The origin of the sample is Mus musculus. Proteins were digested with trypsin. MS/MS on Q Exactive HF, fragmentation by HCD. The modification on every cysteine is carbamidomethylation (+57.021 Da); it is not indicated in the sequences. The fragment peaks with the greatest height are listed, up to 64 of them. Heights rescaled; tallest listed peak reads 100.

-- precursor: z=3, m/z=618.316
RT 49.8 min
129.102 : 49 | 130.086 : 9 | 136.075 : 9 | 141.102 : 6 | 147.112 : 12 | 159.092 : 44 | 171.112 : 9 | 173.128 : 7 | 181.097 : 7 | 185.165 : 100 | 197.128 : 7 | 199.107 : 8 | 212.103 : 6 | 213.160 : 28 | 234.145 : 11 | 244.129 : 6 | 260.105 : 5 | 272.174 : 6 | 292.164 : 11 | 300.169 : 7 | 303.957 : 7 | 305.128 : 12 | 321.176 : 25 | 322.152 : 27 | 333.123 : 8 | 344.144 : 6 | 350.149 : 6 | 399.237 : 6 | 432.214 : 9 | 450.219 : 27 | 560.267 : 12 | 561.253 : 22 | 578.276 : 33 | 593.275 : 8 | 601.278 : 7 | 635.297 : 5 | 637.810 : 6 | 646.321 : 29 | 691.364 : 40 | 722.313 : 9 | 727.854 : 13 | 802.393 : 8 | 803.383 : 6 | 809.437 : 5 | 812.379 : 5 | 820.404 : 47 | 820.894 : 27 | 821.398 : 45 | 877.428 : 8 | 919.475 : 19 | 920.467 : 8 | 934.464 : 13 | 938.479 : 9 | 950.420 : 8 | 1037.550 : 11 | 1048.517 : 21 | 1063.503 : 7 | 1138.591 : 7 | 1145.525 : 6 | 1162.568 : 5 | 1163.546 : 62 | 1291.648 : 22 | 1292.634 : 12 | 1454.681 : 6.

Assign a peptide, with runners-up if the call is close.
* VLWYKDEVEIQESSK [very high, 99%]

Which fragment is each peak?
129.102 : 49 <y1-H2O> | 130.086 : 9 <y1-NH3> | 136.075 : 9 <imm(Y)> | 141.102 : 6 <unassigned> | 147.112 : 12 <y1> | 159.092 : 44 <imm(W)> | 171.112 : 9 <unassigned> | 173.128 : 7 <unassigned> | 181.097 : 7 <unassigned> | 185.165 : 100 <a2> | 197.128 : 7 <unassigned> | 199.107 : 8 <unassigned> | 212.103 : 6 <unassigned> | 213.160 : 28 <b2> | 234.145 : 11 <y2> | 244.129 : 6 <int KD> | 260.105 : 5 <unassigned> | 272.174 : 6 <int LW-CO> | 292.164 : 11 <int YK> | 300.169 : 7 <int LW> | 303.957 : 7 <unassigned> | 305.128 : 12 <unassigned> | 321.176 : 25 <y3> | 322.152 : 27 <int WY-CO> | 333.123 : 8 <unassigned> | 344.144 : 6 <int DEV> | 350.149 : 6 <int WY> | 399.237 : 6 <b3> | 432.214 : 9 <y4-H2O> | 450.219 : 27 <y4> | 560.267 : 12 <y5-H2O> | 561.253 : 22 <y5-NH3> | 578.276 : 33 <y5> | 593.275 : 8 <int WYKD> | 601.278 : 7 <unassigned> | 635.297 : 5 <unassigned> | 637.810 : 6 <y11-NH3++> | 646.321 : 29 <y11++> | 691.364 : 40 <y6> | 722.313 : 9 <unassigned> | 727.854 : 13 <y12++> | 802.393 : 8 <y7-H2O> | 803.383 : 6 <y7-NH3> | 809.437 : 5 <unassigned> | 812.379 : 5 <y13-NH3++> | 820.404 : 47 <y7> | 820.894 : 27 <y13++> | 821.398 : 45 <y13++ M+1> | 877.428 : 8 <y14++> | 919.475 : 19 <y8> | 920.467 : 8 <unassigned> | 934.464 : 13 <b7> | 938.479 : 9 <unassigned> | 950.420 : 8 <unassigned> | 1037.550 : 11 <unassigned> | 1048.517 : 21 <y9> | 1063.503 : 7 <unassigned> | 1138.591 : 7 <unassigned> | 1145.525 : 6 <y10-H2O> | 1162.568 : 5 <b9> | 1163.546 : 62 <y10> | 1291.648 : 22 <y11> | 1292.634 : 12 <unassigned> | 1454.681 : 6 <y12>.